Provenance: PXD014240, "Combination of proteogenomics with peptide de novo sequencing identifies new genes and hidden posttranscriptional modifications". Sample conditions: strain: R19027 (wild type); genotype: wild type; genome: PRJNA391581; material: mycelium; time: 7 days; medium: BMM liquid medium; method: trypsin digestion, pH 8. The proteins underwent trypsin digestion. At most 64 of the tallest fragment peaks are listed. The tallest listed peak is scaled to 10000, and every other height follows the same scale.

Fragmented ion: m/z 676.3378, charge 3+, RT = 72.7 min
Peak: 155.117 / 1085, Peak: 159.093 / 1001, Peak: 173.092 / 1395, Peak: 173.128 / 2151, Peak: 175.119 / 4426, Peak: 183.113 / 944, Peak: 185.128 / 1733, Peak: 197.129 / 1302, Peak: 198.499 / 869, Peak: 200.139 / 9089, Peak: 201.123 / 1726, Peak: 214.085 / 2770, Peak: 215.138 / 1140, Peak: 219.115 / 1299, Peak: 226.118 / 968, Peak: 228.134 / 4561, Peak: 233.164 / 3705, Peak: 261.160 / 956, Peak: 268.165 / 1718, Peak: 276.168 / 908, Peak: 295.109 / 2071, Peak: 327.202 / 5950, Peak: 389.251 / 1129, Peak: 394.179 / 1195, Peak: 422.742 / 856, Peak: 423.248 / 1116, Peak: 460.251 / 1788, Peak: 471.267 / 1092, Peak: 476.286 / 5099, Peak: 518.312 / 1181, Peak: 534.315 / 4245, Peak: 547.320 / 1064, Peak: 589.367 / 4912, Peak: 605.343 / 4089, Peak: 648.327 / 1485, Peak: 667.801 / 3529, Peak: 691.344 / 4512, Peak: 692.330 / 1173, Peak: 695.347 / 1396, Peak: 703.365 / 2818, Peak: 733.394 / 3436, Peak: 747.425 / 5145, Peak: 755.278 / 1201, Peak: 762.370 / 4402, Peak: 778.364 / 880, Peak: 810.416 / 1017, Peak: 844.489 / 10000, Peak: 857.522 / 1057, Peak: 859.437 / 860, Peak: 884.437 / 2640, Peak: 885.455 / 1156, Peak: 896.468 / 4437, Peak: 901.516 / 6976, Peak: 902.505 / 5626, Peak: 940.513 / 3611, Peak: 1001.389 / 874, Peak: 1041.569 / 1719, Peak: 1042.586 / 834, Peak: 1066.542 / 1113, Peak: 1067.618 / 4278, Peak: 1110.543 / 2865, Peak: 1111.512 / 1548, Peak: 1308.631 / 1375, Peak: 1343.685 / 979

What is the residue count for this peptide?
It contains 19 residues.

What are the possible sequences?
NLVFM[Oxidation]VSDGM[Oxidation]GPASLSLTR [high]

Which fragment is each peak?
175.119 y1, 276.168 y2, 389.251 y3, 476.286 y4, 589.367 y5, 747.425 y7, 844.489 y8, 422.742 y8++, 901.516 y9, 228.134 b2, 327.202 b3, 1041.569 y11-CH4SO, 695.347 y14-NH3++, 200.139 a2, 226.118 int GPA, 394.179 int VFM[Oxidation]

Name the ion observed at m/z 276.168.
Ion: y2. m/z: 276.168. Corresponds to the last 2 residues (TR), charge 1+.

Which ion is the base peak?
The m/z 844.489 peak is y8, meaning the last 8 residues (PASLSLTR), charge 1+.

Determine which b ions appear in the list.
b2 and b3.